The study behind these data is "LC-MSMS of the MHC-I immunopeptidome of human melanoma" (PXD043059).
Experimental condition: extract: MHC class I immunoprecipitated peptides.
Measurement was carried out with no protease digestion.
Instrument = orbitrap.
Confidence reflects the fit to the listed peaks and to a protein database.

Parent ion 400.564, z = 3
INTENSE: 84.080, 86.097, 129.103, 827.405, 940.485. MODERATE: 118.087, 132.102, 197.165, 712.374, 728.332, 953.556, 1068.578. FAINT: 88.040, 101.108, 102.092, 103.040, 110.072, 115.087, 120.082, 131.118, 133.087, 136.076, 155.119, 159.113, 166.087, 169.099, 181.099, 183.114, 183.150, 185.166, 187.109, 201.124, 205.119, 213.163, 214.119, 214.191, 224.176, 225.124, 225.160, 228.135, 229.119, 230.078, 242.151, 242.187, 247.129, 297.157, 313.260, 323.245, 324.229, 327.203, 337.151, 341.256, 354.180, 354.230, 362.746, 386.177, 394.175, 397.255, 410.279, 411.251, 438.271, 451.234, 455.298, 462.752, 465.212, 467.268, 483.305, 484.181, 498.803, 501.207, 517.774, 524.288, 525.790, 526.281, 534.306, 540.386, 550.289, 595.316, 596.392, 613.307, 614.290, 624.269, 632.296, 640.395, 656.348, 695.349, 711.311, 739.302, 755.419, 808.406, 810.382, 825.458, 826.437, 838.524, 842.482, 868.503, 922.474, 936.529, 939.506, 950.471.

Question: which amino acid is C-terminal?
Leucine or isoleucine, i.e. L/I.

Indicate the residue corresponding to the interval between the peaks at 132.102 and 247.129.
The spacing comes out at 115.027. That corresponds to aspartate (D), residue mass 115.027.

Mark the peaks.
[(132.102, "y(1) +I"), (247.129, "y(2) +D"), (632.296, "y(5) +RND"), (242.187, "b(2) +KL"), (341.256, "b(3) +V"), (455.298, "b(4) +N"), (362.746, "b(6)++ +IR"), (838.524, "b(7) +N"), (953.556, "b(8) +D"), (1068.578, "b(9) +D"), (229.119, "y(2)-H2O"), (614.290, "y(5)-H2O"), (940.485, "y(8)-H2O"), (224.176, "b(2)-H2O"), (225.160, "b(2)-NH3"), (323.245, "b(3)-H2O"), (324.229, "b(3)-NH3"), (438.271, "b(4)-NH3"), (354.230, "b(6)-NH3++"), (411.251, "b(7)-NH3++"), (936.529, "b(8)-NH3"), (525.790, "b(9)-H2O++"), (526.281, "b(9)-NH3++"), (101.108, "a(1)"), (214.191, "a(2)"), (313.260, "a(3)"), (214.119, "internal VN"), (228.135, "internal NI"), (230.078, "internal ND"), (327.203, "internal LVN"), (386.177, "internal RND"), (483.305, "internal VNIR"), (501.207, "internal RNDD"), (84.080, "imm. K-NH3"), (86.097, "imm. L/I"), (88.040, "imm. D")]

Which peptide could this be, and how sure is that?
KLVNIRNDDI, 0.99

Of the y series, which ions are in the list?
y1, y2 and y5.